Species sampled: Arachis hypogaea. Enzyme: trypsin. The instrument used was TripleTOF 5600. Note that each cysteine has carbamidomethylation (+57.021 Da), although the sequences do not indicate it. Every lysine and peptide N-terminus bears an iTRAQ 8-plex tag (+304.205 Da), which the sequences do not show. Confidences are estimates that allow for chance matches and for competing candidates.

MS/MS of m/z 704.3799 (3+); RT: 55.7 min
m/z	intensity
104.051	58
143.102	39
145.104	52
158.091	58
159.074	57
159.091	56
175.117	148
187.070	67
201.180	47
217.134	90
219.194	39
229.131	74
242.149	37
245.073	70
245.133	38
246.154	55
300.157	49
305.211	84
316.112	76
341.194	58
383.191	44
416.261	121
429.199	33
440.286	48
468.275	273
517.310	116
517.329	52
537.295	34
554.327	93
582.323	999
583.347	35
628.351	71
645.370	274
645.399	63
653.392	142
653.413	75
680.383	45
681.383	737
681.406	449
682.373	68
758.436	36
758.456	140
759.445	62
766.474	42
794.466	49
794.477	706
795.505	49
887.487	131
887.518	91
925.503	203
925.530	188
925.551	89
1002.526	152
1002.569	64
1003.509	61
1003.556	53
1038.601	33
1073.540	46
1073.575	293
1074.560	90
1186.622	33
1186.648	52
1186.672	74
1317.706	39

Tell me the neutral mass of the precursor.
Neutral mass: 2110.118 Da; formula: (m/z − 1.00728) × 3.

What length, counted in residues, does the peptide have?
Number of residues: 16.

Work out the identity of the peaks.
- imm(M), 104.051
- y1-NH3+, 158.091
- y1+, 175.117
- int AD, 187.070
- y2-NH3+, 229.131
- int IQ, 242.149
- int LM, 245.133
- y2+, 246.154
- int IAD, 300.157
- whole tag, 305.211
- int ADE, 316.112
- y4+, 416.261
- int IADE, 429.199
- a1+, 440.286
- b1+, 468.275
- y5+, 517.310
- a2+, 554.327
- b2+, 582.323
- y6-NH3+, 628.351
- y6+, 645.370
- a3+, 653.392
- b3+, 681.383
- y7+, 758.456
- a4+, 766.474
- b4+, 794.466
- y8+, 887.487
- b5+, 925.503
- y9+, 1002.526
- b6+, 1038.601
- y10+, 1073.575
- y11+, 1186.648
- y12+, 1317.706

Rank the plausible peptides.
1. YNVLMIADEIQTGLAR (prob. 0.99)

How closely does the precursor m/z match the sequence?
Compared with the calculated m/z (704.3873), the error amounts to -10.4 ppm.

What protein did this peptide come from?
Uncharacterized protein (Ahy_A03g012478, A0A445DTJ5), residues 470 to 485 (not unique: other genes encoding it, 3).